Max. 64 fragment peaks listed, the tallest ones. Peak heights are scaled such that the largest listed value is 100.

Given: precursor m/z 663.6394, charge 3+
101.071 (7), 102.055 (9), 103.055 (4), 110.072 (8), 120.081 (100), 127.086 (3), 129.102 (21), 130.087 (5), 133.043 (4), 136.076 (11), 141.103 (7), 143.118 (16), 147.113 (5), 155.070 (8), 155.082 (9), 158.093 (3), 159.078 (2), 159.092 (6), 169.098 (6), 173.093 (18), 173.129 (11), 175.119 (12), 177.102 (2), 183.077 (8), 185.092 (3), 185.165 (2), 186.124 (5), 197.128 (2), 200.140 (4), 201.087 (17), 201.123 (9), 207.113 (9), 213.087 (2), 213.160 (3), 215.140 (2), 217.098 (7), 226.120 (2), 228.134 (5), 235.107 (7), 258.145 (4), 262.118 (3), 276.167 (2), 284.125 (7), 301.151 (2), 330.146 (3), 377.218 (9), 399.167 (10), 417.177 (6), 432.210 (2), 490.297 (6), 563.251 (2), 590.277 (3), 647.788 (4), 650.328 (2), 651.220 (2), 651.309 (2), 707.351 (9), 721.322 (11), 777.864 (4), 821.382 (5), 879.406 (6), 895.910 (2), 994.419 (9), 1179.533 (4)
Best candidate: EAFSLFDK(cam)DGDGC(cam)ITTR
How sure: 0.70
Could also be: EAFSLFDKD(cam)GDGC(cam)ITTR [0.10]; EAFSLFD(cam)KDGDGC(cam)ITTR [0.05]; something else [0.15]
The site of the modification is ambiguous.
Peak identities, taking the likeliest candidate:
175.119,y1
276.167,y2
377.218,y3
490.297,y4
650.328,y5
707.351,y6
879.406,y8
994.419,y9
1179.533,y10
590.277,y10^2+
647.788,y11^2+
721.322,y12^2+
777.864,y13^2+
821.382,y14^2+
201.087,b2
158.093,y1-NH3
183.077,b2-H2O
330.146,b3-H2O
417.177,b4-H2O
102.055,a1
173.093,a2
173.129,int. SL-CO
197.128,int. IT-H2O
201.123,int. SL
207.113,int. FS-CO
215.140,int. IT
217.098,int. FS-H2O
235.107,int. FS
301.151,int. DK(cam)
120.081,Imm-F
133.043,Imm-C(cam)

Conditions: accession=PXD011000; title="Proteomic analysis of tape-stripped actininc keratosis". Source organism: Homo sapiens. Enzyme: trypsin. The peptide ions were fragmented by HCD; the mass spectrometer was Q Exactive.